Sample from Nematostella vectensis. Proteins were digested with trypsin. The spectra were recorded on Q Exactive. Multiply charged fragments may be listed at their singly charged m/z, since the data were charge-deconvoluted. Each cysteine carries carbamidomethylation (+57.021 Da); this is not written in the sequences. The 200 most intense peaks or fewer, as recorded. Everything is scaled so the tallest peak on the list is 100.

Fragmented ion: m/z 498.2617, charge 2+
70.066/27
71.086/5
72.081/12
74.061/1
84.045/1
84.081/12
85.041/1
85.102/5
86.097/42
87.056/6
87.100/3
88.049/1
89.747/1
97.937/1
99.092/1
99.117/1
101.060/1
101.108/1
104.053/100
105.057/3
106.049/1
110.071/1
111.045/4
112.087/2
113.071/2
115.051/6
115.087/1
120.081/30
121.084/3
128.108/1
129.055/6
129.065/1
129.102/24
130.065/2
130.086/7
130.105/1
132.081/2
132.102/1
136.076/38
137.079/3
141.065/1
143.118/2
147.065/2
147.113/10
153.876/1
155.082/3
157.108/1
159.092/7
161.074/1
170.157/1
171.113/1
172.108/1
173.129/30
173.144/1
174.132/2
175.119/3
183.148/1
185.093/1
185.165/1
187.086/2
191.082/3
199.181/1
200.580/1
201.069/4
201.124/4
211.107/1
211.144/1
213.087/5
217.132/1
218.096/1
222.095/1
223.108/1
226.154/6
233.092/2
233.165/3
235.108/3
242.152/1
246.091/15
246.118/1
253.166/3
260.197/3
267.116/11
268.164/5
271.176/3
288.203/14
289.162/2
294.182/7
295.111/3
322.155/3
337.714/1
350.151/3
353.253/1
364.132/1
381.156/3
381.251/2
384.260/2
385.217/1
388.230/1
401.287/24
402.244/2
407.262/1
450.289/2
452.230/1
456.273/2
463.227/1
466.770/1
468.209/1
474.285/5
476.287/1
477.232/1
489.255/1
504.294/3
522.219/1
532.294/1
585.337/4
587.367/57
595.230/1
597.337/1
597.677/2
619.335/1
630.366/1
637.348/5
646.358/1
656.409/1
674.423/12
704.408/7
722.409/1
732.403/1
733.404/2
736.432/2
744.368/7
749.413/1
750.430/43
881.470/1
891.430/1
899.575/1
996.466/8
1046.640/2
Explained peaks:
86.097	imm L/I
87.056	a2
87.100	imm L/I isotope
104.053	imm M
105.057	imm M isotope
112.087	imm R-NH3
115.051	b2
132.102	y1
136.076	imm Y
137.079	imm Y isotope
159.092	imm W
218.096	a3
246.091	b3
267.116	internal MY-CO
271.176	y2-NH3
288.203	y2
295.111	internal MY
322.155	internal YW-CO
350.151	internal YW
384.260	y3-NH3
401.287	y3
456.273	internal WLR
489.255	prec-H2O^2+
587.367	y4
595.230	b5
619.335	internal YWLR
733.404	y5-NH3
750.430	y5
881.470	y6
Assignment: GGMYWLRL
Est. probability: 0.99
Mods: none | Backbone bonds with an ion: 6 of 7 | From protein: Mitochondrial-processing peptidase subunit beta (NEMVEDRAFT_v1g168160, A7S9Y6) | Protein positions: 478-485 | Taxon: Nematostella vectensis | Neutral mass: 994.509 Da | Order not fixed by the main ion series: none